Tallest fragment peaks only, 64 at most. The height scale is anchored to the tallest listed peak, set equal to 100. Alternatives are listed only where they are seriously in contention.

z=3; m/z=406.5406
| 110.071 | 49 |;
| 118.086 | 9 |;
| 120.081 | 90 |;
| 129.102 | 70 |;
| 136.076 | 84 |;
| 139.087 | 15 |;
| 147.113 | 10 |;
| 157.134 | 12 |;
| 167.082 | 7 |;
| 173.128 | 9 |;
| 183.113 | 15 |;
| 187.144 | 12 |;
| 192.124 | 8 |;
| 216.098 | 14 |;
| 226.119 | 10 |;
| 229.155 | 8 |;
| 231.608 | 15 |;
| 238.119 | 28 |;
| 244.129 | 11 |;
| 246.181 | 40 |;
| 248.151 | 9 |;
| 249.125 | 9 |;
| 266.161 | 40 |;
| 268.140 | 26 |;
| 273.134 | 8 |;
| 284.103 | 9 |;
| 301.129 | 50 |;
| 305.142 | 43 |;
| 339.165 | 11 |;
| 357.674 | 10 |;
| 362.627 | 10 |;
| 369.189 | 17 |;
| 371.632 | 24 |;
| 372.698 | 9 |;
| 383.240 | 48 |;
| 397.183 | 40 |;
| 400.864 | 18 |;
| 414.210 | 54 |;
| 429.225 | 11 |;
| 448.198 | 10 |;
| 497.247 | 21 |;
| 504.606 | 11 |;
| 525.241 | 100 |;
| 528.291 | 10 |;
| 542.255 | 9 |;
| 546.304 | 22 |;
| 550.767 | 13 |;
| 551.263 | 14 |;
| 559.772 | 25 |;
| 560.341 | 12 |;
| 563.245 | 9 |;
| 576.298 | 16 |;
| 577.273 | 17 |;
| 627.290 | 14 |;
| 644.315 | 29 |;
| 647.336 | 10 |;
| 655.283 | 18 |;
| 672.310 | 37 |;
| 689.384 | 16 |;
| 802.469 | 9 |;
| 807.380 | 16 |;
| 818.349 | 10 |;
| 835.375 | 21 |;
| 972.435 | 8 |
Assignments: 118.09: y1 +V, 246.18: y2 +K, 383.24: y3 +H, 192.12: y3^2, 546.30: y4 +Y, 268.14: b2 +[Gln->pyro-Glu]-QR, 397.18: b3 +E, 525.24: b4 +Q, 672.31: b5 +F, 835.38: b6 +Y, 972.44: b7 +H, 550.77: b8^2 +K, 229.16: y2-NH3, 528.29: y4-H2O, 655.28: b5-NH3, 818.35: b6-NH3, 542.26: b8-NH3^2, 369.19: a3, 497.25: a4, 644.32: a5, 807.38: a6, 400.86: precursor-NH3^3, 266.16: internal-HK, 273.13: internal-YH-CO, 301.13: internal-YH, 414.21: internal-REQ, 429.23: internal-YHK, 448.20: internal-FYH, 110.07: imm. H, 120.08: imm. F, 136.08: imm. Y
ID: [Gln->pyro-Glu]-QREQFYHKV
Confidence: 0.99
Chemical formula: C56H80N16O15
Precursor mass error: +0.9 ppm
Taxon: Homo sapiens
Measured neutral mass: 1216.600 Da
Order not shown by the fragments: Q1-R2

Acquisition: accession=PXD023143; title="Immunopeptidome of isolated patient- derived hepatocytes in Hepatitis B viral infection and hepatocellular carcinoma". Taxon: Homo sapiens. The sample: extract: HLA-I bound peptides (immunoprecipitation). Protease treatment was omitted before the peptides were measured. The fragmentation method was HCD, and the measurements were made on Orbitrap Fusion Lumos.